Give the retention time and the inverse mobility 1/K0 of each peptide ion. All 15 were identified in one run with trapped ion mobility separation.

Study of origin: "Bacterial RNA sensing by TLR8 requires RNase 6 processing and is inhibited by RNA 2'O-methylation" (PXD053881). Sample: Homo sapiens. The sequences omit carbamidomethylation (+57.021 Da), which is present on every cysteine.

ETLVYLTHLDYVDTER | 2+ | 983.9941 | 71.4 min | 1.196
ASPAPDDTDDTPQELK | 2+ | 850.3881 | 27.5 min | 1.046
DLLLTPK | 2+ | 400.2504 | 40.1 min | 0.797
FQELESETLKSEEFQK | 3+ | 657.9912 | 46.7 min | 0.914
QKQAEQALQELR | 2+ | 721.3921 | 10.1 min | 0.987
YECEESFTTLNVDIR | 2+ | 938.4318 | 69.2 min | 1.125
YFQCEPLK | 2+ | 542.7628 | 29.9 min | 0.901
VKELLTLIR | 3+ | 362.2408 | 52.5 min | 0.753
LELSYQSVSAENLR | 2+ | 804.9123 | 61.4 min | 1.027
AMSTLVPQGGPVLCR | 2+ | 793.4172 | 59.9 min | 1.039
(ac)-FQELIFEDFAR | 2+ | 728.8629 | 92.3 min | 0.993
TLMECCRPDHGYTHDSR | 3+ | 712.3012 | 12.6 min | 0.882
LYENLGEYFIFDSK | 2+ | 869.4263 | 85.7 min | 1.097
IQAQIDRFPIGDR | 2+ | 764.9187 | 48.1 min | 1.034
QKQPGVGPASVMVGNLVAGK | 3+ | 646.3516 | 62.6 min | 0.850